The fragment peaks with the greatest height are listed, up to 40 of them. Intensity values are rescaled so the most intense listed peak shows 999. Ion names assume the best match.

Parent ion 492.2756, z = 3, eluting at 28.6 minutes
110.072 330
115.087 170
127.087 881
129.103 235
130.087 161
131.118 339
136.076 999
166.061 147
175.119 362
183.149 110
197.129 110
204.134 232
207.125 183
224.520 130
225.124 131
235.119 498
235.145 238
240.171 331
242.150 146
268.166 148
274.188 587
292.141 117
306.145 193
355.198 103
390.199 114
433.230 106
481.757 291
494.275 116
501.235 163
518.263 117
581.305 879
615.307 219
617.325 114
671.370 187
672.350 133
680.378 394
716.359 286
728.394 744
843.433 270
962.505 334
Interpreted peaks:
| m/z | ion |
|---|---|
| 110.072 | immonium H |
| 129.103 | y1-H2O |
| 130.087 | y1-NH3 |
| 225.124 | b2-NH3 |
| 242.150 | b2 |
| 390.199 | y3 |
| 433.230 | y7++ |
| 481.757 | y8++ |
| 501.235 | y4-NH3 |
| 518.263 | y4 |
| 728.394 | y6 |
| 962.505 | y8 |
Best candidate: IQGTIPHPIQGE[Carbamidomethyl]K (confidence 0.55); IQGTIPHPIQGEK[Carbamidomethyl] (confidence 0.20)
Measured neutral mass: 1473.805 Da

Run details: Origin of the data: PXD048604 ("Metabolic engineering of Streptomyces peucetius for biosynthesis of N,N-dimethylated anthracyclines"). Derived from Streptomyces peucetius subsp. caesius. The peptides result from digestion with trypsin. Spectra were recorded on Q Exactive HF using HCD fragmentation.